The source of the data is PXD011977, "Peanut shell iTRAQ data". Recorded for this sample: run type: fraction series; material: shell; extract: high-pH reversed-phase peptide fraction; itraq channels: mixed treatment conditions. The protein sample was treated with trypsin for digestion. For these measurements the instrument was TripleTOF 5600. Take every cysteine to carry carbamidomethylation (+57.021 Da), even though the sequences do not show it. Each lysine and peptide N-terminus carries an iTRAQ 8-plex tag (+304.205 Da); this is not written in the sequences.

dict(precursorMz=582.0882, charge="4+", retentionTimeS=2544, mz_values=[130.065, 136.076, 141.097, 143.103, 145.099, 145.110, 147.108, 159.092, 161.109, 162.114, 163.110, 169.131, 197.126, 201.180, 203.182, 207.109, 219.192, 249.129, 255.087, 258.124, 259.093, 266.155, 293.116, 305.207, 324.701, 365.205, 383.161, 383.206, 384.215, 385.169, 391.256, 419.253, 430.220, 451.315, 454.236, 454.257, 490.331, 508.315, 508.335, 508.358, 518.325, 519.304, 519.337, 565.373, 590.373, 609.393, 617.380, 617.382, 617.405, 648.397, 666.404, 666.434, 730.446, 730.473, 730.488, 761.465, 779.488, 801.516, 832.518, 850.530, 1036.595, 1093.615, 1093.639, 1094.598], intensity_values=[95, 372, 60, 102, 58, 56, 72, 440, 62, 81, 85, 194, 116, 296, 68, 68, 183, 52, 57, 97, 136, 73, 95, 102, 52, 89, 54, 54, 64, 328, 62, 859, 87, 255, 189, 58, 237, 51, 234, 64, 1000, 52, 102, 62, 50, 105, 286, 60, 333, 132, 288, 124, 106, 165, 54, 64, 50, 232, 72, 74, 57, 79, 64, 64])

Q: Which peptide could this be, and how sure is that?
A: NVVLAYEPVWAIGTGK
Confidence: almost certain

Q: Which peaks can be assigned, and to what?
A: {"136.076": "imm. Y", "159.092": "imm. W", "169.131": "int PV-CO", "197.126": "int PV", "258.124": "int WA", "324.701": "y4-H2O++", "383.206": "int PVW", "391.256": "a1", "419.253": "b1", "451.315": "y1", "490.331": "a2", "508.335": "y2", "518.325": "b2", "609.393": "y3", "617.382": "b3", "648.397": "y4-H2O", "666.404": "y4", "730.473": "b4", "761.465": "y5-H2O", "779.488": "y5", "801.516": "b5", "832.518": "y6-H2O", "850.530": "y6", "1036.595": "y7", "1093.615": "b7"}